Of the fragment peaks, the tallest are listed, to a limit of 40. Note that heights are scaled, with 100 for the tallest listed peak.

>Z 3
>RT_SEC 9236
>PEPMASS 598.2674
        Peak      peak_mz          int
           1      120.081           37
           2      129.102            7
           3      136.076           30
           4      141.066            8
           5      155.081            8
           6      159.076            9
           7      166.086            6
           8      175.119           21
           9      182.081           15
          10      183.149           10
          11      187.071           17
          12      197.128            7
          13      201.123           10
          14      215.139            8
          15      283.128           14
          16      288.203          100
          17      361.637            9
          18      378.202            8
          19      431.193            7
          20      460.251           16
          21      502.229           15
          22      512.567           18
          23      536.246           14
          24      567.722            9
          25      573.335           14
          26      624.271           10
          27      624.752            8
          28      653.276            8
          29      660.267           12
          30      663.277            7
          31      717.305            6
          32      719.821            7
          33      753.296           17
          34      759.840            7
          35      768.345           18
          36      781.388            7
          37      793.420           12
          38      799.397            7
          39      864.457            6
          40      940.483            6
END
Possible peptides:
1. ADAPLSEMFGYIGDLR + a calcium ion in place of two protons (+37.947 Da) (site open) (very likely, 90%)
Ions assigned:
F immonium 120.081
Y immonium 136.076
a2 159.076
y1 175.119
b2 187.071
int(LS) 201.123
y2 288.203
y4 460.251
y13+++ 512.567
y14+++ 536.246
y5 573.335
y11++ 663.277
y12++ 719.821
y13-NH3++ 759.840
y13++ 768.345
y7 793.420
y8 940.483

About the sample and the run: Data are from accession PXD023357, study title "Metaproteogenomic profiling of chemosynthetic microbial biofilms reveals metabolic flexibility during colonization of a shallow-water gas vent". The sample: organism: microbial mat metagenome (Epsilon- and Gammaproteobacteria); material: filamentous microbial biofilm; setting: shallow-water marine gas vent, about 3 m depth; extract: total protein, Laemmli buffer and urea, in-gel trypsin digest; method: label-free nanoLC-MS/MS, C18, Q Exactive HF, data-dependent acquisition. Digestion enzyme: trypsin.